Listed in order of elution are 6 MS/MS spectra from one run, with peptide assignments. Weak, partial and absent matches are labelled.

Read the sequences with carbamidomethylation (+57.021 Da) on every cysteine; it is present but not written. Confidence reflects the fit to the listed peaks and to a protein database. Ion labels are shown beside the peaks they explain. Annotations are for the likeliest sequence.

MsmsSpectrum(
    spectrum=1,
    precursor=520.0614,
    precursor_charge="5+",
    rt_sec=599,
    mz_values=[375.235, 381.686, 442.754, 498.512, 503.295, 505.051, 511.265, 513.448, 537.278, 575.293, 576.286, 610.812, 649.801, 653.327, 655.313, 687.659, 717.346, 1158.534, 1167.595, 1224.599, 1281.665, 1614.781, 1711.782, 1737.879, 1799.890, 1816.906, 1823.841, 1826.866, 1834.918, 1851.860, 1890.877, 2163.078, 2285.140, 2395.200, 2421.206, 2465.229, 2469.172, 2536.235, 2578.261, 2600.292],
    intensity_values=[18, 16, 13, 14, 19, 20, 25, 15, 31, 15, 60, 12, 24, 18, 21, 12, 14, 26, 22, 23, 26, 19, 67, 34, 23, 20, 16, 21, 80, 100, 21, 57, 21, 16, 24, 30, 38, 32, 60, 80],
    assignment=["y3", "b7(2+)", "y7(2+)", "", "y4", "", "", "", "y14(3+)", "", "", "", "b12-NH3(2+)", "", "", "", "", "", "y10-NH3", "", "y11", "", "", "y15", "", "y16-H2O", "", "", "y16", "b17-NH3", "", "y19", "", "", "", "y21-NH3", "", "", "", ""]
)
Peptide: GGYRGDRPQGDRPQGDRPQQTVR
Assignment confidence: probable
Mods: none; Monoisotopic mass: 2595.2763 Da; Error: -2.2 ppm; Bond coverage: 8 of 22; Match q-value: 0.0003; Protein match: Translation initiation factor IF-2 (infB, Q9AC25)

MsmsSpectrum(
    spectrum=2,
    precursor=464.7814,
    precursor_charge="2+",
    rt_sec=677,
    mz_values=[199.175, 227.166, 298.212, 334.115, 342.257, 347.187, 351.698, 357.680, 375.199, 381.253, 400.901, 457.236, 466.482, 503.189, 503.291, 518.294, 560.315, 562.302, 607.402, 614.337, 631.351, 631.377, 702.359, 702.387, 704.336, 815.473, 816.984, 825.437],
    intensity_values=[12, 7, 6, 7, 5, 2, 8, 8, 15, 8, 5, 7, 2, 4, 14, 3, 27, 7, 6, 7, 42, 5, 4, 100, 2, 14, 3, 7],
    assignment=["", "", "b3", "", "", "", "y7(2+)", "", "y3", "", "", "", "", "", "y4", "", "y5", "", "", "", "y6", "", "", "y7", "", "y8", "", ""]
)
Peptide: LLAAGKAER
Assignment confidence: secure
Mods: none; Monoisotopic mass: 927.5502 Da; Error: -2.1 ppm; Bond coverage: 6 of 8; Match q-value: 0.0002; Protein match: Probable cytosol aminopeptidase (pepA, Q9A7M9)

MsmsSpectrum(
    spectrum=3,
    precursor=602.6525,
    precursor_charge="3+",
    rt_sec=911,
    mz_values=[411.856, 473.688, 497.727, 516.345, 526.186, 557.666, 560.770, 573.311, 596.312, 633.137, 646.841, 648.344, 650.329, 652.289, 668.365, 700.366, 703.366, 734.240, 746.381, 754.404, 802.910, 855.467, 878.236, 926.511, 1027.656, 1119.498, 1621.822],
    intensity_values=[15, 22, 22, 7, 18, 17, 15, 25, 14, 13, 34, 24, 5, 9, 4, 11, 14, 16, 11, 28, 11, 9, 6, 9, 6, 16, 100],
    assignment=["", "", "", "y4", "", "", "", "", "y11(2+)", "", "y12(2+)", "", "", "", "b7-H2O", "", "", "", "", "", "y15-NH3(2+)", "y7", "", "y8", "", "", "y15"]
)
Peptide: AIDTITAGHADSHQLKK
Assignment confidence: probable
Mods: none; Monoisotopic mass: 1804.9432 Da; Error: -4.1 ppm; Bond coverage: 6 of 16; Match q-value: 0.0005; Protein match: Amino acid transporter (CCNA_00435, A0A0H3C3Q5)

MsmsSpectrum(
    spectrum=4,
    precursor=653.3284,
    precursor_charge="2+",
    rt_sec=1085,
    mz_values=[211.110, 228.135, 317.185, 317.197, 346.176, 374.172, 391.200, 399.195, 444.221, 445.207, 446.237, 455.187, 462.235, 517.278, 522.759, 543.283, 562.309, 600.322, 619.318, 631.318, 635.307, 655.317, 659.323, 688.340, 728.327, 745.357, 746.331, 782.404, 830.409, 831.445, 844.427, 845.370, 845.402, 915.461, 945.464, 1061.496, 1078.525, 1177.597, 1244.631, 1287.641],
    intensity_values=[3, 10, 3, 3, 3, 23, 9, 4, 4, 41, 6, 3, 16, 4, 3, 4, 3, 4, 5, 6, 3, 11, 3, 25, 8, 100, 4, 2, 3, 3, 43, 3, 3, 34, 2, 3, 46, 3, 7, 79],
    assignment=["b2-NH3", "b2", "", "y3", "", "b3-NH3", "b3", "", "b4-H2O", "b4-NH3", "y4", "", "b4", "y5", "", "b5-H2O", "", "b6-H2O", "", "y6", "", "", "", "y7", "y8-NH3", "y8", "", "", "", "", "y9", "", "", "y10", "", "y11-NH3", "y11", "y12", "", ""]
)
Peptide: QVYAVGGNAEAAR
Assignment confidence: secure
Mods: none; Monoisotopic mass: 1304.6473 Da; Error: -3.9 ppm; Bond coverage: 10 of 12; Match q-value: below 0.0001; Protein match: Inositol ABC transport system, permease protein IatP (iatP, A0A0H3C5V7)

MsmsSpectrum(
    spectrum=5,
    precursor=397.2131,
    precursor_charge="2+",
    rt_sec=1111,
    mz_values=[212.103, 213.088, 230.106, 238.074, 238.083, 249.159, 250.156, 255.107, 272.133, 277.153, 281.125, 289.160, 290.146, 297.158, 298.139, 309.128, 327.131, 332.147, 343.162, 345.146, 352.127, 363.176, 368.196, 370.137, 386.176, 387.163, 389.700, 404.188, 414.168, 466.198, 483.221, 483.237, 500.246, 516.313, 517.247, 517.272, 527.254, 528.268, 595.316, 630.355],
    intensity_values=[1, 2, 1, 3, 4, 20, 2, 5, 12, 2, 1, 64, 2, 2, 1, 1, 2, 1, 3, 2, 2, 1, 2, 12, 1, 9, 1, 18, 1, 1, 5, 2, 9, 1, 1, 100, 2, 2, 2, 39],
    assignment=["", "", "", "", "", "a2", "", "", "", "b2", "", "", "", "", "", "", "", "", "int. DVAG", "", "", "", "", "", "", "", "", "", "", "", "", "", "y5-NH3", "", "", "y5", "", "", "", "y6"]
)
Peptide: YIDVAGR
Assignment confidence: uncertain

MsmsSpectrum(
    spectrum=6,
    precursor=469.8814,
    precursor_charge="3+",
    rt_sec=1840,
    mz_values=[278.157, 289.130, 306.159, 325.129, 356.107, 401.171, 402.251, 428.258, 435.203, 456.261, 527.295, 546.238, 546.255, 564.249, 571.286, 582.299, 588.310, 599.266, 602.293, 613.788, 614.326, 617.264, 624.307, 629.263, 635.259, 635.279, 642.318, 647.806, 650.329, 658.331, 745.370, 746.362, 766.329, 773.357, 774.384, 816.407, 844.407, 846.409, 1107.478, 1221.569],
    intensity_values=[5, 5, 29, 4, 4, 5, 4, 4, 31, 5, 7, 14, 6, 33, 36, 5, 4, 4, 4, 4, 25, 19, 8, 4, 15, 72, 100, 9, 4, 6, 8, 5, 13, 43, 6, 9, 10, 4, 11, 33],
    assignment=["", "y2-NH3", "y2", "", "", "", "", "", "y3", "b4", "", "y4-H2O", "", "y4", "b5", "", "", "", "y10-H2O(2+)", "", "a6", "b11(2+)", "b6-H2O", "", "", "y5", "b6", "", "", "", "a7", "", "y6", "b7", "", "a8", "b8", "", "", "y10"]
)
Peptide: DALRDAMAEEMR
Assignment confidence: secure
Mods: none; Monoisotopic mass: 1406.6282 Da; Error: -4.2 ppm; Bond coverage: 9 of 11; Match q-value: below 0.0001; Protein match: Pyruvate dehydrogenase E1 component subunit beta (CCNA_01800, A0A0H3C950)

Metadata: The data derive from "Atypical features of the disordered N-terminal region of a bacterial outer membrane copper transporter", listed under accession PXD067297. Biological source: Caulobacter vibrioides NA1000. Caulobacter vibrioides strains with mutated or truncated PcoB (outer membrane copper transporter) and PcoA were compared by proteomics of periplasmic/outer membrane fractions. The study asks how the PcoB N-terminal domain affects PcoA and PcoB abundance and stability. Cleaved with trypsin. The mass spectrometer was timsTOF Pro.